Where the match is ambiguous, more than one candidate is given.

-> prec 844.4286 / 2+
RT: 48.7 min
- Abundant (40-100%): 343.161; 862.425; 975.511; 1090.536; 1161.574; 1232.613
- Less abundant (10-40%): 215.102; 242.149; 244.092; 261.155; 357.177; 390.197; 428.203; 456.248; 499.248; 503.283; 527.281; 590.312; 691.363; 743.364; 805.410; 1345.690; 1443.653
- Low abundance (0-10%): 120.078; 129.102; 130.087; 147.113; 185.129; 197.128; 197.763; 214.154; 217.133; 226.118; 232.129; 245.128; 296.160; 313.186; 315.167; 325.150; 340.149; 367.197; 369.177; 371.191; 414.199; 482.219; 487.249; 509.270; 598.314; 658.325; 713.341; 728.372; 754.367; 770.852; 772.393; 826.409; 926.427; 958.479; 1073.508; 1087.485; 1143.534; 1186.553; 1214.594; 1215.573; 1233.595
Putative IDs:
1) VDQLAADLGNTSLENK (confident, 99%)
Chemical formula: C70H118N20O28; Calculated mass: 1686.8424 Da; Precursor error: +0.1 ppm; Explained intensity: 83%; Backbone bonds with an ion: 14 of 15; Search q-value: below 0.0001; From protein: Polyadenylate-binding protein (SMACR_03445, A0A8S8ZXM2); Position in protein: 9-24; Organism: Sordaria macrospora; Specificity: one end was not made by the enzyme
Annotation:
* 147.113 = y1 +K
* 261.155 = y2 +N
* 390.197 = y3 +E
* 503.283 = y4 +L
* 590.312 = y5 +S
* 691.363 = y6 +T
* 805.410 = y7 +N
* 862.425 = y8 +G
* 975.511 = y9 +L
* 1090.536 = y10 +D
* 1161.574 = y11 +A
* 1232.613 = y12 +A
* 1345.690 = y13 +L
* 215.102 = b2 +VD
* 343.161 = b3 +Q
* 456.248 = b4 +L
* 527.281 = b5 +A
* 598.314 = b6 +A
* 713.341 = b7 +D
* 129.102 = y1-H2O
* 130.087 = y1-NH3
* 958.479 = y9-NH3
* 1073.508 = y10-NH3
* 1214.594 = y12-H2O
* 1215.573 = y12-NH3
* 728.372 = y14-H2O^2
* 325.150 = b3-H2O
* 509.270 = b5-H2O
* 315.167 = a3
* 185.129 = internal LA
* 214.154 = internal QL-CO
* 242.149 = internal QL
* 244.092 = internal DQ
* 313.186 = internal QLA
* 357.177 = internal DQL
* 371.191 = internal LAAD

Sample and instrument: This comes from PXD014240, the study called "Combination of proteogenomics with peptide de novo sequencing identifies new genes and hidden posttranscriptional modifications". Sample species: Sordaria macrospora. Experimental condition: strain: R19027 (wild type); genotype: wild type; genome: PRJNA391581; material: mycelium; time: 7 days; medium: BMM liquid medium; method: trypsin digestion, pH 8. Digestion protease: trypsin.